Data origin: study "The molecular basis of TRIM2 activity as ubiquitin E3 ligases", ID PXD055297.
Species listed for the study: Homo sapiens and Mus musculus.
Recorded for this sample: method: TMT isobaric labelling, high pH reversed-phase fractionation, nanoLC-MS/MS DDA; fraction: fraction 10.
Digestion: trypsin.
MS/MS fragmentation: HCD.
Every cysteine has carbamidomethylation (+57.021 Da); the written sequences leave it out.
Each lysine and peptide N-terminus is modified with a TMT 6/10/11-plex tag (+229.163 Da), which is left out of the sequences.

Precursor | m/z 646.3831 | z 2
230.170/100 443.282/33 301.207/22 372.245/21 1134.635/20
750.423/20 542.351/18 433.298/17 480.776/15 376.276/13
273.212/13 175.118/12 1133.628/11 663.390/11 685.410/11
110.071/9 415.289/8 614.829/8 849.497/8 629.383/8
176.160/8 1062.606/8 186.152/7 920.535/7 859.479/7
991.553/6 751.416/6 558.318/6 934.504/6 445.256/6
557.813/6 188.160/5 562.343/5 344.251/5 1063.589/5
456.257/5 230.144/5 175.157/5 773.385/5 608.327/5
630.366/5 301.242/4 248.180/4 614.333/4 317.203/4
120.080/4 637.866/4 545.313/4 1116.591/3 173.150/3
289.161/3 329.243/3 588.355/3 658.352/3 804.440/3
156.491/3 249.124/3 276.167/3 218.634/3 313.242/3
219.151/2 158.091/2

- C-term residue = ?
  Lysine, K.

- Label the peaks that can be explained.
  376.276: y1 +K | 433.298: y2 +G | 562.343: y3 +E | 663.390: y4 +T | 750.423: y5 +S | 849.497: y6 +V | 920.535: y7 +A | 991.553: y8 +A | 301.207: b1 +A | 372.245: b2 +A | 443.282: b3 +A | 542.351: b4 +V | 629.383: b5 +S | 859.479: b7 +TE | 545.313: y3-NH3 | 273.212: a1 | 344.251: a2 | 415.289: a3 | 637.866: precursor-NH3^2 | 230.170: intact tag

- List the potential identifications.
  AAAVSTEGK
Estimated probability: 0.99

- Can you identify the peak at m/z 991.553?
  That peak, m/z 991.553, is y8: the last 8 residues (AAVSTEGK), charge 1+.

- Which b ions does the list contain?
  b1, b2, b3, b4, b5 and b7.

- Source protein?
  Talin rod domain-containing protein 1 (Tlnrd1, Q9ERE8, Mus musculus), residues 274 to 282.